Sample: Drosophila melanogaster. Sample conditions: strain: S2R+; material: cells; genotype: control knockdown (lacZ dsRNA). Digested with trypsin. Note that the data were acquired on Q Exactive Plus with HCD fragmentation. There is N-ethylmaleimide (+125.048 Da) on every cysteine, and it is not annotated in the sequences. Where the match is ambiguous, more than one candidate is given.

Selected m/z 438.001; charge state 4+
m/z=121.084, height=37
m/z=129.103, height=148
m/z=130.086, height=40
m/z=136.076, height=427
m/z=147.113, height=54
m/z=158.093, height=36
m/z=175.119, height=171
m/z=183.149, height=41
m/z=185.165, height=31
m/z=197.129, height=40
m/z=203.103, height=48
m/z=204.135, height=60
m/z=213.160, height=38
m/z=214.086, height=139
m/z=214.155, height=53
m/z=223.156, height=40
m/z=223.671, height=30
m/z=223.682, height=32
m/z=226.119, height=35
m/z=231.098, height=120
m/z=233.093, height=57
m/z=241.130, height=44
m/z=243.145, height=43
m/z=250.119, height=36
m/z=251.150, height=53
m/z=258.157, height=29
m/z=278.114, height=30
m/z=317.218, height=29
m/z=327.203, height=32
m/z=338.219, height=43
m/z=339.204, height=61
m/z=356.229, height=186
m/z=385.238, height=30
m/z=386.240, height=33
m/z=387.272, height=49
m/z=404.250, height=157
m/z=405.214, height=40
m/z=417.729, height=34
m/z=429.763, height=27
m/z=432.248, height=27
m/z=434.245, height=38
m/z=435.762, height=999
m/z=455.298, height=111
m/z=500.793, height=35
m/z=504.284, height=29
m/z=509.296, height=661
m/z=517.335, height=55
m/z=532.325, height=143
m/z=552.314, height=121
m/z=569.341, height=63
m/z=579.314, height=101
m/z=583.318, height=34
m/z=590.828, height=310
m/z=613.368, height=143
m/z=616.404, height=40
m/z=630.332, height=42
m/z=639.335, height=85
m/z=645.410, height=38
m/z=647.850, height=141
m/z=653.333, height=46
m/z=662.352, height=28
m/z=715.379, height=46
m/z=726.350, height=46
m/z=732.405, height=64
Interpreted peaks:
175.119: y1 +R
387.272: y3 +VI
613.368: y5 +PE
385.238: y6++ +R
435.762: y7++ +T
509.296: y8++ +F
590.828: y9++ +Y
647.850: y10++ +N
243.145: b2 +KN
356.229: b3 +L
455.298: b4 +V
569.341: b5 +N
732.405: b6 +Y
158.093: y1-NH3
639.335: y10-NH3++
226.119: b2-NH3
338.219: b3-H2O
339.204: b3-NH3
552.314: b5-NH3
715.379: b6-NH3
185.165: int(LV-CO)
213.160: int(LV)
250.119: int(NY-CO)
258.157: int(TR)
278.114: int(NY)
327.203: int(NLV)
136.076: imm(Y)
Peptide matches:
  KNLVNYFTRPEVIR, almost certain, 99%
Elemental formula: C80H129N23O21 | Calculated mass: 1747.9733 Da | Matched intensity: 66% | Cleavages seen: 10 of 13 | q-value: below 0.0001 | Protein: Fiery mountain, isoform D (fmt, M9PEH8) | Protein's organism: Drosophila melanogaster | Measured neutral mass: 1747.975 Da | Residues whose order the peaks leave open: K1-N2, P10-E11, V12-I13
Likely interfering peptide: FM(ox)FDLGK [z=2] - y1 147.113, y2 204.135, y3 317.218, y4 432.248, y5 579.314, y6 726.350